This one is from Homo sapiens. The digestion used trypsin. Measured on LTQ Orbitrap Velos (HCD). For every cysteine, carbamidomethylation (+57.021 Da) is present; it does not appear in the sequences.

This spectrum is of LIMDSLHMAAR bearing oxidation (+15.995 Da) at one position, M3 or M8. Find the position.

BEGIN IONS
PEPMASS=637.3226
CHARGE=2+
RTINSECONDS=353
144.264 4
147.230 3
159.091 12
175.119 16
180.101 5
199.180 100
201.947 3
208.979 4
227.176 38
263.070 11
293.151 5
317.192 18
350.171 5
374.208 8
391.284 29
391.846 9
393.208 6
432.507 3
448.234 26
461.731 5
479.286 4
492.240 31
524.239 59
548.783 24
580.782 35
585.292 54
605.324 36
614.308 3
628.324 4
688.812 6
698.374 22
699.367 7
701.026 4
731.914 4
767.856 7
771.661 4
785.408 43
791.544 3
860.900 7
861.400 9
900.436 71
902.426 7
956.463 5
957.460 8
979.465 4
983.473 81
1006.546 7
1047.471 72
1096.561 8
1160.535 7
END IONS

M3 carries the modification: LIM[+15.9949]DSLHMAAR. y(5) at 585.292, y(7) at 785.408 and y(8) at 900.436: consistent with M3, not with M8.

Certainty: secure, 99%
Identified fragments: y(1) at 175.119 | y(3) at 317.192 | y(4) at 448.234 | y(5) at 585.292 | y(5)(2+) at 293.151 | y(6) at 698.374 | y(7) at 785.408 | y(7)(2+) at 393.208 | y(8) at 900.436 | y(9) at 1047.471 | y(9)(2+) at 524.239 | y(10)(2+) at 580.782 | b(2) at 227.176 | b(3) at 374.208 | b(8) at 957.460 | y(9)-64 at 983.473 | y(9)-64(2+) at 492.240 | y(10)-64 at 1096.561 | y(10)-64(2+) at 548.783 | a(2) at 199.180 | prec-64(2+) at 605.324 | prec-18(2+) at 628.324 | internal M[+15.9949]D at 263.070